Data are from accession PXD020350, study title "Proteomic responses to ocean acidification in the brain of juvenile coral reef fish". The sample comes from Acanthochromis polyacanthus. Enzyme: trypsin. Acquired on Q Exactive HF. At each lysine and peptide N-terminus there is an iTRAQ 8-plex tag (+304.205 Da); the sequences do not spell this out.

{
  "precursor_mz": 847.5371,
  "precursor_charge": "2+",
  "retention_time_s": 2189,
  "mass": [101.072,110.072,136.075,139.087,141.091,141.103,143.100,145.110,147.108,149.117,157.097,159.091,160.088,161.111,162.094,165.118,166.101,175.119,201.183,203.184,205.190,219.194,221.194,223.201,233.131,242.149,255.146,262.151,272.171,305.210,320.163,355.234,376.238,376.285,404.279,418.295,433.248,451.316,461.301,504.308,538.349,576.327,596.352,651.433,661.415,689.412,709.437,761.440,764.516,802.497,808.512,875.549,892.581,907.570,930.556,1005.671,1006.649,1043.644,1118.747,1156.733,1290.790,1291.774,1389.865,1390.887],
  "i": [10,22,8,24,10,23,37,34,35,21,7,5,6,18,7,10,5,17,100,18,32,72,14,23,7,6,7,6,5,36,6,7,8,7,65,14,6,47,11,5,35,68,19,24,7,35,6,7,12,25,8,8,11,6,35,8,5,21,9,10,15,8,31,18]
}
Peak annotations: {"imm. Q": 101.07, "tag ion": 305.21, "internal IIQ": 355.23, "a1": 376.29, "b1": 404.28, "y1": 451.32, "b2": 461.30, "y2": 538.35, "b3": 576.33, "y3": 651.43, "a4": 661.42, "b4": 689.41, "y4": 764.52, "b5": 802.50, "y5-NH3": 875.55, "y5": 892.58, "b6": 930.56, "b7": 1043.64, "y7": 1118.75, "b8": 1156.73, "y9": 1290.79}
Peptide matches:
- VGDIIQIISK [99%]
Chemical formula: C63[13C]14H136N18[15N]2O21
Precursor mass error: -0.2 ppm
Explained intensity: 40%
Bond coverage: 9 of 9